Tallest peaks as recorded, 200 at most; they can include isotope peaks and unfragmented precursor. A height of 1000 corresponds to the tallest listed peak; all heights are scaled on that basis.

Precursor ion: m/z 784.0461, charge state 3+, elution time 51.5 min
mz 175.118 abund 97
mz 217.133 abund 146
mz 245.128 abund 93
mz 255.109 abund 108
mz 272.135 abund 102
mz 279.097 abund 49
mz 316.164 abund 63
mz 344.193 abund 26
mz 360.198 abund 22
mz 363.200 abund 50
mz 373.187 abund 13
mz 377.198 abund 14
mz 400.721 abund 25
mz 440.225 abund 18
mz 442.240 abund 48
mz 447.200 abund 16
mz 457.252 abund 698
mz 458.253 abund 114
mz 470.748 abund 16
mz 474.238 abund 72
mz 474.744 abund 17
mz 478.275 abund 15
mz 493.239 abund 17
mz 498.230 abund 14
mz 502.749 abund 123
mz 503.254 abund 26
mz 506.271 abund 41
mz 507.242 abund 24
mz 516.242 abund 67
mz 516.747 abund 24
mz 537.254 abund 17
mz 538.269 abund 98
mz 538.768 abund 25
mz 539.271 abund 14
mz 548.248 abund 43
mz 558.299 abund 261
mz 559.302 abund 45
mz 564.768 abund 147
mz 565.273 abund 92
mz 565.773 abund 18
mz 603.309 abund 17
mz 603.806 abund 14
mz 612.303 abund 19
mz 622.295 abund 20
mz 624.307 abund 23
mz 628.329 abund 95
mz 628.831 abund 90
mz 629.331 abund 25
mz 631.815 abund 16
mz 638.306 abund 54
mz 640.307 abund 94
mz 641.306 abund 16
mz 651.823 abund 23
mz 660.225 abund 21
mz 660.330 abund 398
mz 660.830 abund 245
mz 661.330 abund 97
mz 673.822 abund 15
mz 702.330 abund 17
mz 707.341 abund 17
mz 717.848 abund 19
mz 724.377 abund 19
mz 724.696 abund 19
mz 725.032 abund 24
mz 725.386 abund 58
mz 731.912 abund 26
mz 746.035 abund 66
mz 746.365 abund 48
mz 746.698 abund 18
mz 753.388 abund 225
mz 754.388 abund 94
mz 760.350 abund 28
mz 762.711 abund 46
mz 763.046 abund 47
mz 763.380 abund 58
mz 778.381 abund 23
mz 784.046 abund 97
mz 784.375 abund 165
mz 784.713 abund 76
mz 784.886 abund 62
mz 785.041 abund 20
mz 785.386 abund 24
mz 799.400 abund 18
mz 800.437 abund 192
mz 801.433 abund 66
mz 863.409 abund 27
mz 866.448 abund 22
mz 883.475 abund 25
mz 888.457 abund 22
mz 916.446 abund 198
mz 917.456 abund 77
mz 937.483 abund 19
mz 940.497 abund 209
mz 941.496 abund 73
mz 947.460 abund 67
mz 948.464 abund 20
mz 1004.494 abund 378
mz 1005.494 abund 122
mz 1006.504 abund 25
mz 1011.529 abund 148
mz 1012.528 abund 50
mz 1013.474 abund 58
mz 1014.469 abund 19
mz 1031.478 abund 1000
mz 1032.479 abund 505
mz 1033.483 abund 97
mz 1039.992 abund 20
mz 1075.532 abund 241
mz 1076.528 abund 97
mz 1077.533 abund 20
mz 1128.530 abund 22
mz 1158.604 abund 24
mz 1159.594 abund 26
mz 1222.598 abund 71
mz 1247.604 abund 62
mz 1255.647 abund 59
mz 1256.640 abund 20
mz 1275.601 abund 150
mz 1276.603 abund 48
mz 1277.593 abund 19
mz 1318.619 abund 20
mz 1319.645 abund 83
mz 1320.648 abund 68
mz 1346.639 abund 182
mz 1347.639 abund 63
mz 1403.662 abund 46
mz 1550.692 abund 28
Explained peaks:
175.118 → y1 +R
360.198 → y3 +GQ
457.252 → y4 +P
558.299 → y5 +T
800.437 → y6 +K[+114.0429]
400.721 → y6^2+
474.238 → y7^2+ +M[+15.9949]
1004.494 → y8 +G
502.749 → y8^2+
1075.532 → y9 +A
538.269 → y9^2+
1222.598 → y10 +F
1319.645 → y11 +P
660.330 → y11^2+
717.848 → y12^2+ +D
1039.992 → y18^2+
272.135 → b2 +DR
640.307 → b6
753.388 → b7 +I
377.198 → b7^2+
916.446 → b8 +Y
1031.478 → b9 +D
516.242 → b9^2+
1128.530 → b10 +P
564.768 → b10^2+
1275.601 → b11 +F
638.306 → b11^2+
1346.639 → b12 +A
673.822 → b12^2+
1403.662 → b13 +G
702.330 → b13^2+
1550.692 → b14 +M[+15.9949]
440.225 → y4-NH3
883.475 → y7-CH4SO
442.240 → y7-CH4SO^2+
940.497 → y8-CH4SO
470.748 → y8-CH4SO^2+
1011.529 → y9-CH4SO
506.271 → y9-CH4SO^2+
1158.604 → y10-CH4SO
1255.647 → y11-CH4SO
628.329 → y11-CH4SO^2+
651.823 → y11-NH3^2+
255.109 → b2-NH3
622.295 → b6-H2O
1013.474 → b9-H2O
507.242 → b9-H2O^2+
888.457 → a8
1247.604 → a11
762.711 → p-CH4SO^3+
784.046 → p^3+
217.133 → PF-CO internal
245.128 → PF internal
279.097 → YD internal
316.164 → PFA internal
344.193 → K[+114.0429]T internal
373.187 → PFAG internal
447.200 → GM[+15.9949]K[+114.0429] internal
548.248 → GM[+15.9949]K[+114.0429]T internal
458.253 → y4 13C
474.744 → y7^2+ 13C
503.254 → y8^2+ 13C
516.747 → b9^2+ 13C
538.768 → y9^2+ 13C
539.271 → y9^2+ 13C2
559.302 → y5 13C
565.273 → b10^2+ 13C
565.773 → b10^2+ 13C2
628.831 → y11-CH4SO^2+ 13C
629.331 → y11-CH4SO^2+ 13C2
641.306 → b6 13C
660.830 → y11^2+ 13C
661.330 → y11^2+ 13C2
754.388 → b7 13C
763.046 → p-CH4SO^3+ 13C
763.380 → p-CH4SO^3+ 13C2
784.375 → p^3+ 13C
784.713 → p^3+ 13C2
785.041 → p^3+ 13C3
801.433 → y6 13C
917.456 → b8 13C
941.496 → y8-CH4SO 13C
1005.494 → y8 13C
1006.504 → y8 13C2
1012.528 → y9-CH4SO 13C
1014.469 → b9-H2O 13C
1032.479 → b9 13C
1033.483 → b9 13C2
1076.528 → y9 13C
1077.533 → y9 13C2
1256.640 → y11-CH4SO 13C
1276.603 → b11 13C
1320.648 → y11 13C
1347.639 → b12 13C
Proposed peptides:
1. DRPPSSIYDPFAGM[+15.9949]K[+114.0429]TPGQR (prob. 0.99)
Mods: oxidation on M14 and a diglycine remnant of ubiquitin on K15
Elemental formula: C101H156N30O33S
Precursor error: -0.3 ppm
Matched intensity: 91%
Bonds covered: 14 of 19
Stretches of unproven order: D1-R2, P3-S6, G18-Q19

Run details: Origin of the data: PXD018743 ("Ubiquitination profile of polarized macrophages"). Derived from Mus musculus. The study profiles protein ubiquitination in mouse macrophages polarized by different stimuli. Macrophages treated with PBS (control), LPS (pro-inflammatory) or IL-4 (alternative stimulation) were subjected to ubiquitin-remnant (K-ε-GG) peptide enrichment and label-free LC-MS/MS, one run per condition. The sample: material: macrophages; treatment: vehicle (PBS); extract: K-ε-GG ubiquitin remnant peptide enrichment. The protein sample was treated with trypsin for digestion. Spectra from Q Exactive, fragmentation method HCD.